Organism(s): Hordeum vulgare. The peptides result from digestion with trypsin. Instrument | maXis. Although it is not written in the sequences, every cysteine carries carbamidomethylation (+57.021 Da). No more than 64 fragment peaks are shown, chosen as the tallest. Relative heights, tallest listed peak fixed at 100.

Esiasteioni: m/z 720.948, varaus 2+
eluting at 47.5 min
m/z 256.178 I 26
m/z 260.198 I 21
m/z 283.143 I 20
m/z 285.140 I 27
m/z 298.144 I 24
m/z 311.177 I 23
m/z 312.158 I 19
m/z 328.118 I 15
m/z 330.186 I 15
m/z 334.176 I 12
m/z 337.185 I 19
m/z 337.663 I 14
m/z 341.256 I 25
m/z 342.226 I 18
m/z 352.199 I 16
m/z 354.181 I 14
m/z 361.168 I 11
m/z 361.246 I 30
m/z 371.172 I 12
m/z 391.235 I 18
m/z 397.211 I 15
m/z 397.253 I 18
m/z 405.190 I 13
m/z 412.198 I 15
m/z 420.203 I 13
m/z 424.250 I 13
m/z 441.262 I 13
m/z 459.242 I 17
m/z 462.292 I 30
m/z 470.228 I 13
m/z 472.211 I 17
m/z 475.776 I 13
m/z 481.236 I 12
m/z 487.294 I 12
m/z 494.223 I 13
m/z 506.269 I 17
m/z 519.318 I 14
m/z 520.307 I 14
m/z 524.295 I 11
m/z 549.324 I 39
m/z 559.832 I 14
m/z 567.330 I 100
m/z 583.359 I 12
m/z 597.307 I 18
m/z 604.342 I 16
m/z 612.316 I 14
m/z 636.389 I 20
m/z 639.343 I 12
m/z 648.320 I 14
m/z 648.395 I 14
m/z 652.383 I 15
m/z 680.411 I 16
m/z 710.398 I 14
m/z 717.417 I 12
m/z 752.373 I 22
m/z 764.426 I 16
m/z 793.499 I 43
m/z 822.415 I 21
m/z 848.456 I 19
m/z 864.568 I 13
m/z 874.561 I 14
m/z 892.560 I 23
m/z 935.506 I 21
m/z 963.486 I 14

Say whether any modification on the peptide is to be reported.
No.

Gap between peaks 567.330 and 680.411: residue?
The residue matching the gap of 113.081 is leucine or isoleucine (L/I), residue mass 113.084.

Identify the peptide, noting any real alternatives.
VRPVDLLVSTTLK, 99%

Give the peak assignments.
b2 at 256.178, y2 at 260.198, internal PVD at 312.158, y3 at 361.246, b7++ at 397.253, y4 at 462.292, y5 at 549.324, b5 at 567.330, y6 at 648.395, b6 at 680.411, b7 at 793.499, a8 at 864.568, y8 at 874.561, b8 at 892.560